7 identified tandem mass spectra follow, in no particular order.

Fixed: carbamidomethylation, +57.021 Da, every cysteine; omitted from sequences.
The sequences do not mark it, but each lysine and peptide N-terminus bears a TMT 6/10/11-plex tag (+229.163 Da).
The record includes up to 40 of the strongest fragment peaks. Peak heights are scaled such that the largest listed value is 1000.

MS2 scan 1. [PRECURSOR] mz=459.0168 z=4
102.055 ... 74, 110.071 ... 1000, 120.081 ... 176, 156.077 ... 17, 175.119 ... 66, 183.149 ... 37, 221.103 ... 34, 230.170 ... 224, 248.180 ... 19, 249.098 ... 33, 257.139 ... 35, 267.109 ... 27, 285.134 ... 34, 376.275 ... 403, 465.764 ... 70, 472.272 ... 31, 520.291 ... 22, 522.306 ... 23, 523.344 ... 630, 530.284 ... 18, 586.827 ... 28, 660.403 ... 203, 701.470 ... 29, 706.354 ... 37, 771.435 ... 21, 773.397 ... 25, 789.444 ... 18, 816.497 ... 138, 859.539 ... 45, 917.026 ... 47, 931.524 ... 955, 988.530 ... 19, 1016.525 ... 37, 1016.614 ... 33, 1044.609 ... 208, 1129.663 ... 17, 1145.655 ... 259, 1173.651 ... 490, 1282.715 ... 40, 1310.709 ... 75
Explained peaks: 376.275 (y1), 523.344 (y2), 660.403 (y3), 789.444 (y4), 701.470 (b2), 816.497 (b3), 931.524 (b4), 1044.609 (b5), 1173.651 (b6), 1310.709 (b7), 771.435 (y4-H2O), 1016.614 (a5), 1145.655 (a6), 1282.715 (a7), 917.026 (precursor^2+), 249.098 (EH-H2O internal), 257.139 (HF-CO internal), 267.109 (EH internal), 285.134 (HF internal), 102.055 (immonium E), 110.071 (immonium H), 120.081 (immonium F), 230.170 (whole tag)
Suggested sequence: NKDDLEHFK (almost certain)
Order not fixed by the main ion series: N1-K2

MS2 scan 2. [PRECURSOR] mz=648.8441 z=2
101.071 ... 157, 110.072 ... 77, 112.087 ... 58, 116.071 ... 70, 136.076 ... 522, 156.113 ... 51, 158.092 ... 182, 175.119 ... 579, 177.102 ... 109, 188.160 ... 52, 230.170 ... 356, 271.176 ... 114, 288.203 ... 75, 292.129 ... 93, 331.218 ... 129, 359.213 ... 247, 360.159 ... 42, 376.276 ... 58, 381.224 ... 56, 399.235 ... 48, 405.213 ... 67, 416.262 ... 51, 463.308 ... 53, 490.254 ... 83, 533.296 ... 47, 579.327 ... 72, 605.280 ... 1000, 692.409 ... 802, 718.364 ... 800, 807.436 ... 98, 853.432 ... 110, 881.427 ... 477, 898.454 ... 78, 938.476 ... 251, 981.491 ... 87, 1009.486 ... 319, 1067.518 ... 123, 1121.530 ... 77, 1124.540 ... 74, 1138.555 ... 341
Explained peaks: 175.119 (y1), 288.203 (y2), 416.262 (y3), 579.327 (y4), 692.409 (y5), 807.436 (y6), 938.476 (y7), 359.213 (b1), 490.254 (b2), 605.280 (b3), 718.364 (b4), 881.427 (b5), 1009.486 (b6), 158.092 (y1-NH3), 271.176 (y2-NH3), 399.235 (y3-NH3), 331.218 (a1), 853.432 (a5), 981.491 (a6), 292.129 (YQ internal), 360.159 (MDL internal), 405.213 (LYQ internal), 101.071 (immonium Q), 112.087 (immonium R-NH3), 136.076 (immonium Y), 230.170 (whole tag)
Suggested sequence: EMDLYQIR (almost certain)
Order not fixed by the main ion series: none

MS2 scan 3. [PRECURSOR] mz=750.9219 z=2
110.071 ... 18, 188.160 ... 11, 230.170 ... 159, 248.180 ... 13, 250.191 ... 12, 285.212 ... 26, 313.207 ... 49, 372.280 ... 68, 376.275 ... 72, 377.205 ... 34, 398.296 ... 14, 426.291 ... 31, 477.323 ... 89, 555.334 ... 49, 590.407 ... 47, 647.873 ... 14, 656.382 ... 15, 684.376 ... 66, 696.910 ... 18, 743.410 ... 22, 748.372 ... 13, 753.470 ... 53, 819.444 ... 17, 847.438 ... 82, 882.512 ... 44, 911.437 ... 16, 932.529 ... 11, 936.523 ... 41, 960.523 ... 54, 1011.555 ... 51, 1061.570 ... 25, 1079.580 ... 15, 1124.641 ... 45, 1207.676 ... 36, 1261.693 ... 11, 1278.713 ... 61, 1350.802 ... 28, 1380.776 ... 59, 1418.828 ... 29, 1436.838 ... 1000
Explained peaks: 376.275 (y1), 477.323 (y2), 590.407 (y3), 753.470 (y4), 882.512 (y5), 1011.555 (y6), 1124.641 (y7), 377.205 (b1), 748.372 (b4), 911.437 (b5), 426.291 (b2-CH4SO), 555.334 (b3-CH4SO), 684.376 (b4-CH4SO), 847.438 (b5-CH4SO), 960.523 (b6-CH4SO), 1061.570 (b7-CH4SO), 230.170 (whole tag)
Suggested sequence: M[Oxidation]IEEYITK (almost certain)
Order not fixed by the main ion series: none

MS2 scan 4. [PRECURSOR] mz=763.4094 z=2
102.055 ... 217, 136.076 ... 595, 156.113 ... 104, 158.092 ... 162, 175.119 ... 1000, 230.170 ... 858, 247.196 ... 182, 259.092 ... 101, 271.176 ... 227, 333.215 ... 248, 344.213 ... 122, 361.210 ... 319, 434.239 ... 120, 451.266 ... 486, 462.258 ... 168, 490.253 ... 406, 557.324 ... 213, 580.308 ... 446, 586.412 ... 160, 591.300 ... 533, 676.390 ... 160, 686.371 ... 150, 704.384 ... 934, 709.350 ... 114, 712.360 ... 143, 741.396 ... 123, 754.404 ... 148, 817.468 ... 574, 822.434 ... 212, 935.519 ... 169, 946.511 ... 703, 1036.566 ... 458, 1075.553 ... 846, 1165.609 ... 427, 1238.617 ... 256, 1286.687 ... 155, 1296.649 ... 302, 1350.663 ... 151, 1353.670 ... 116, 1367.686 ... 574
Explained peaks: 175.119 (y1), 451.266 (y3), 580.308 (y4), 709.350 (y5), 822.434 (y6), 935.519 (y7), 1036.566 (y8), 1165.609 (y9), 361.210 (b1), 490.253 (b2), 591.300 (b3), 704.384 (b4), 817.468 (b5), 946.511 (b6), 1075.553 (b7), 1238.617 (b8), 158.092 (y1-NH3), 271.176 (y2-NH3), 434.239 (y3-NH3), 686.371 (b4-H2O), 333.215 (a1), 462.258 (a2), 676.390 (a4), 754.404 (precursor-H2O^2+), 259.092 (EE internal), 102.055 (immonium E), 136.076 (immonium Y), 230.170 (whole tag)
Suggested sequence: METIIEEYLR (almost certain)
Order not fixed by the main ion series: none

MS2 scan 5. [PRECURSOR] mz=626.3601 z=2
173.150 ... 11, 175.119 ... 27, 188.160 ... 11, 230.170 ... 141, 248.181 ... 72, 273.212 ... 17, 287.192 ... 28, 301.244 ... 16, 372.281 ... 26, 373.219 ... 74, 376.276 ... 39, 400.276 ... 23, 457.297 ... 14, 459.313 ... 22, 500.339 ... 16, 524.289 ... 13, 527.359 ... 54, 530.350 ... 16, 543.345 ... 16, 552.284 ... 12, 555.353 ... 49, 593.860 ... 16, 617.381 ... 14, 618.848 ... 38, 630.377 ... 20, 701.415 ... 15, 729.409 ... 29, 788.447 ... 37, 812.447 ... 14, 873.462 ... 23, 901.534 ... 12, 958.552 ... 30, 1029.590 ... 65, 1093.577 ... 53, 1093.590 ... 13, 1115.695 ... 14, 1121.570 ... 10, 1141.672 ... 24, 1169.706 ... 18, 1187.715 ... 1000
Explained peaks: 376.276 (y1), 287.192 (b1), 400.276 (b2), 457.297 (b3), 729.409 (b6), 459.313 (y2-CH4SO), 530.350 (y3-CH4SO), 617.381 (y4-CH4SO), 788.447 (y6-CH4SO), 901.534 (y7-CH4SO), 812.447 (b7-CH4SO), 372.281 (a2), 701.415 (a6), 230.170 (whole tag)
Suggested sequence: GLGNSAM[Oxidation]K (highly likely)
Order not fixed by the main ion series: N4-A6

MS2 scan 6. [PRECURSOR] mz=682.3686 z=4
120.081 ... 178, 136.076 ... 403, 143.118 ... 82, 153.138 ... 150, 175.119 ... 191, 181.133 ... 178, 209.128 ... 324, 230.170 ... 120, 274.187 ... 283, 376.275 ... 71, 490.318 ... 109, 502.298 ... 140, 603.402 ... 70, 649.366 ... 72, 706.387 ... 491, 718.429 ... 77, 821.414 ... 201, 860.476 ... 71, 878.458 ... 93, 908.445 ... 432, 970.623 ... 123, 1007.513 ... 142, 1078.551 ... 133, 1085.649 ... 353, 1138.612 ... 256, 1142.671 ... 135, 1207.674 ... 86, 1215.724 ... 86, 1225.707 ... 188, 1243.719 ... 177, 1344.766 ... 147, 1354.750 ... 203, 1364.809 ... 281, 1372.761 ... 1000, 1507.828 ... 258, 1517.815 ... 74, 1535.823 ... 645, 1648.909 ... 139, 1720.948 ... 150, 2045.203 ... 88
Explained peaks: 175.119 (y1), 274.187 (y2), 502.298 (y4), 649.366 (y5), 706.387 (y6), 821.414 (y7), 908.445 (y8), 1007.513 (y9), 1078.551 (y10), 970.623 (b4), 1085.649 (b5), 1142.671 (b6), 1243.719 (b7), 1372.761 (b8), 1535.823 (b9), 1648.909 (b10), 860.476 (b11^2+), 1225.707 (b7-H2O), 1354.750 (b8-H2O), 1517.815 (b9-H2O), 1215.724 (a7), 1344.766 (a8), 1507.828 (a9), 120.081 (immonium F), 136.076 (immonium Y), 230.170 (whole tag)
Suggested sequence: VKFHDGTEYIAVSDGFVEVR (almost certain)
Order not fixed by the main ion series: V1-H4, V17-E18

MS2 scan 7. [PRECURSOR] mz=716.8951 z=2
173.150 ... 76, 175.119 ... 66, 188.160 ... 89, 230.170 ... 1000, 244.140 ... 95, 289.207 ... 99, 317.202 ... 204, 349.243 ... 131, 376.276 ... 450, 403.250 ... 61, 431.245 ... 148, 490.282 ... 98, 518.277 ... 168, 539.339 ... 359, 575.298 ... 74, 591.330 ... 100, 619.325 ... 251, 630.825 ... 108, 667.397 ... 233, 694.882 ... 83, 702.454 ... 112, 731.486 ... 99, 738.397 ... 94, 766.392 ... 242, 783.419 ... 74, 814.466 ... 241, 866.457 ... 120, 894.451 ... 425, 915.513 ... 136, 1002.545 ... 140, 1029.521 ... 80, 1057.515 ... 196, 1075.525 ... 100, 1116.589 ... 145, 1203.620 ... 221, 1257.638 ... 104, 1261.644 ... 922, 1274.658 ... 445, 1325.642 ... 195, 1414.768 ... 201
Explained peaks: 376.276 (y1), 539.339 (y2), 667.397 (y3), 814.466 (y4), 915.513 (y5), 1002.545 (y6), 1116.589 (y7), 317.202 (b1), 431.245 (b2), 518.277 (b3), 619.325 (b4), 766.392 (b5), 894.451 (b6), 1057.515 (b7), 289.207 (a1), 403.250 (a2), 490.282 (a3), 591.330 (a4), 738.397 (a5), 866.457 (a6), 1029.521 (a7), 230.170 (whole tag)
Suggested sequence: SNSTFQYK (almost certain)
Order not fixed by the main ion series: none

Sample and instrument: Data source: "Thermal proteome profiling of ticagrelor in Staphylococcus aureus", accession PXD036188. Source organism: Staphylococcus aureus. The proteins underwent trypsin digestion. Spectrometer: Q Exactive.